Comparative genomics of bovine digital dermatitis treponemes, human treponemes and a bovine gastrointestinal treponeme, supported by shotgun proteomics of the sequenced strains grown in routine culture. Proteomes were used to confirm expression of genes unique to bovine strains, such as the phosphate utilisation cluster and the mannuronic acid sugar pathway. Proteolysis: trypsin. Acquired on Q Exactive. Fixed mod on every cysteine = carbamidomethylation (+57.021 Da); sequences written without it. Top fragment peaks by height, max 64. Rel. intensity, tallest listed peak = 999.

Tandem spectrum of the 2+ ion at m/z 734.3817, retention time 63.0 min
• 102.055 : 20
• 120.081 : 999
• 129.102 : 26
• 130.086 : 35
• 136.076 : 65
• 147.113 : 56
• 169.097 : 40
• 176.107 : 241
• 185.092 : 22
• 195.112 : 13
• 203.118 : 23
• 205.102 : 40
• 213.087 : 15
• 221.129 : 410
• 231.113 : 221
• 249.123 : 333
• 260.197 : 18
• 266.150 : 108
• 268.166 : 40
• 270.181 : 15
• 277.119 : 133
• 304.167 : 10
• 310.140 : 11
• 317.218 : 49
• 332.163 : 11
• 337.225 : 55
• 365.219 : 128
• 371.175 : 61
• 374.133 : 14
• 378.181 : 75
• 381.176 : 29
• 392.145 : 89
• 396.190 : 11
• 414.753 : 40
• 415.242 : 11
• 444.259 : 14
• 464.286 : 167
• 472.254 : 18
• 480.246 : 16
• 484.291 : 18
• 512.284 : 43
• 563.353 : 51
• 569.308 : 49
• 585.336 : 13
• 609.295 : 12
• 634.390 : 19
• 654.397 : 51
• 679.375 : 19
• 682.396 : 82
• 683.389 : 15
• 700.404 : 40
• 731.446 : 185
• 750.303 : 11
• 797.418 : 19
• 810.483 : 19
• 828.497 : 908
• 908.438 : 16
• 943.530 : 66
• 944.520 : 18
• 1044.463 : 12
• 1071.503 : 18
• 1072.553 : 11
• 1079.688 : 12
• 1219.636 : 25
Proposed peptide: FTFEDPPAVFGIK
Estimated probability: 99%
Next best: n/a
Elemental formula: C72H102N14O19
Monoisotopic mass: 1466.7446 Da
Mass error: +2.9 ppm
Bond coverage: 11 of 12
Measured neutral mass: 1466.749 Da
Residues whose order the peaks leave open: F1-T2
Interpreted peaks:
imm E: 102.055
imm F: 120.081
y1-H2O: 129.102
y1-NH3: 130.086
y1: 147.113
internal PA: 169.097
internal DP-CO: 185.092
internal PP: 195.112
internal DP: 213.087
a2: 221.129
b2-H2O: 231.113
b2: 249.123
y2: 260.197
internal PPA: 266.150
internal PAV: 268.166
internal FE: 277.119
internal VFG: 304.167
internal DPP: 310.140
y3: 317.218
internal PPAV: 365.219
internal FED-H2O: 374.133
b3-H2O: 378.181
internal DPPA: 381.176
internal FED: 392.145
b3: 396.190
y8^2+: 414.753
y4: 464.286
internal PAVFG: 472.254
internal PPAVF: 512.284
y5: 563.353
internal PPAVFG: 569.308
internal PAVFGI: 585.336
y6: 634.390
y7: 731.446
y8: 828.497
y9: 943.530
y11: 1219.636